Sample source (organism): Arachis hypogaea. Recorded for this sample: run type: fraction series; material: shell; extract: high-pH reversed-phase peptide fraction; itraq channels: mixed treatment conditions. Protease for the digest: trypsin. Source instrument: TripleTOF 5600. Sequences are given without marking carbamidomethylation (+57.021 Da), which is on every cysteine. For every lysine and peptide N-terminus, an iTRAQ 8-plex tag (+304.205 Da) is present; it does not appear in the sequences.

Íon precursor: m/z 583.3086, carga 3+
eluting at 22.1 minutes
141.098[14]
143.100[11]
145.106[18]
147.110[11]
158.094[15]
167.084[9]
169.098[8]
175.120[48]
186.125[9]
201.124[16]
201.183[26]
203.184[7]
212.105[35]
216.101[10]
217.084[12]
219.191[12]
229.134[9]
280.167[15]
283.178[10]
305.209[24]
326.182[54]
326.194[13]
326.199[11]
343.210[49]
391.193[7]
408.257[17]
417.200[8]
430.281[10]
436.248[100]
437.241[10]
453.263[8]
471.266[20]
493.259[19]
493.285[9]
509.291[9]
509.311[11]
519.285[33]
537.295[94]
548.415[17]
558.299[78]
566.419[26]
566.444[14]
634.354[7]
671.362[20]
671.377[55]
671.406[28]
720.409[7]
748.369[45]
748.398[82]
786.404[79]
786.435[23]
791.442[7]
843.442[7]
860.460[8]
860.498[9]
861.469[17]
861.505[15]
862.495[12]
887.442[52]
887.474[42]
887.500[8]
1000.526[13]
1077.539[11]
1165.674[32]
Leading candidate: MTPNITDISQPAR (confidence 99%)
Chemical formula: C67[13C]7H126N21[15N]O24S; Calculated monoisotopic mass: 1746.9241 Da; Precursor mass error: -11.5 ppm; Matched intensity: 58%; Backbone bonds with an ion: 11 of 12; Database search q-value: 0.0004; Residues the ladder does not order: P11-A12
Annotated peaks: 175.120 is y1 | 343.210 is y3 | 471.266 is y4 | 558.299 is y5 | 671.377 is y6 | 786.404 is y7 | 887.474 is y8 | 1000.526 is y9 | 436.248 is b1 | 537.295 is b2 | 634.354 is b3 | 748.398 is b4 | 861.469 is b5 | 1077.539 is b7 | 158.094 is y1-NH3 | 229.134 is y2-NH3 | 326.182 is y3-NH3 | 519.285 is b2-H2O | 408.257 is a1 | 509.311 is a2 | 201.124 is IS internal | 305.209 is whole tag